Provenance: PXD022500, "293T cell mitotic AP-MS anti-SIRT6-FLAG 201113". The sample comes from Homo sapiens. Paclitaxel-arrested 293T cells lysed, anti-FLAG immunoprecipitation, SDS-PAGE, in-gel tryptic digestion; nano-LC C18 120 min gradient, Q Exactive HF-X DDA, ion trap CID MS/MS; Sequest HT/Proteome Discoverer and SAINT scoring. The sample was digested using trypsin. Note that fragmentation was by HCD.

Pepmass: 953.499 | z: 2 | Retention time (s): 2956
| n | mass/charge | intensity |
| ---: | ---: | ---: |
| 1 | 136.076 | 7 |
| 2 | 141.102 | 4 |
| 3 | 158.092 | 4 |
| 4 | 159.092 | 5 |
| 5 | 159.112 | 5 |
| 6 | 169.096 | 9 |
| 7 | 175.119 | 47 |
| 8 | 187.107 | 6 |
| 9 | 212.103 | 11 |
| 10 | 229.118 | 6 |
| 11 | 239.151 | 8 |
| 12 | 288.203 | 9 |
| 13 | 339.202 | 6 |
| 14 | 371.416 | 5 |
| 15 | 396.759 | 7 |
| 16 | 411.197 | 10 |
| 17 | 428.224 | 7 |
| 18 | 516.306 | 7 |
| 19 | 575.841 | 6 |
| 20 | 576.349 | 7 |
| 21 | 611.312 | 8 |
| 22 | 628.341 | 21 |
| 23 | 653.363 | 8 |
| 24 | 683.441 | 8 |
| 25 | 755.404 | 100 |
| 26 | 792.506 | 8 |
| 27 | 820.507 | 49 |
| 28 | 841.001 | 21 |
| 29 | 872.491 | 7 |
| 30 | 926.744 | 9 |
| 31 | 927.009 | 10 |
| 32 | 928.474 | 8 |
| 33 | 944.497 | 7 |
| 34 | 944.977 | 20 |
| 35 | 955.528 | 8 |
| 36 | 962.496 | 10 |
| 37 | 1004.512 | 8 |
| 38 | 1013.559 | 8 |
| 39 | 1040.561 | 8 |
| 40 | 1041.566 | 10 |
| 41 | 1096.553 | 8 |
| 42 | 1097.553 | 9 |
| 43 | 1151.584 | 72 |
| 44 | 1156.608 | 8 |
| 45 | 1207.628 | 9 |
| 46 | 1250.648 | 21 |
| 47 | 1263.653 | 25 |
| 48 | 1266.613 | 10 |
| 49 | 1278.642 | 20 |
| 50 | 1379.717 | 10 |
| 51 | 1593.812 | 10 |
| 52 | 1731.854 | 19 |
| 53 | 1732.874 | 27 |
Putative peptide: (+57.02)-VRDVLDFYNVPIQDR
How sure: tentative
Alternative assignments: VRD(+57.02)VLDFYNVPIQDR - speculative
Peak identities, assuming the first: 136.076: imm(Y) | 158.092: y1-NH3 | 175.119: y1 | 229.118: internal LD | 339.202: internal PIQ | 411.197: b3-NH3 | 428.224: b3 | 611.312: y5-NH3 | 628.341: y5 | 755.404: b6 | 944.497: p-H2O(2+) | 944.977: p-NH3(2+) | 1004.512: y8 | 1151.584: y9 | 1250.648: a10 | 1266.613: y10 | 1278.642: b10 | 1593.812: y13 | 1731.854: b14 | 1732.874: y14-NH3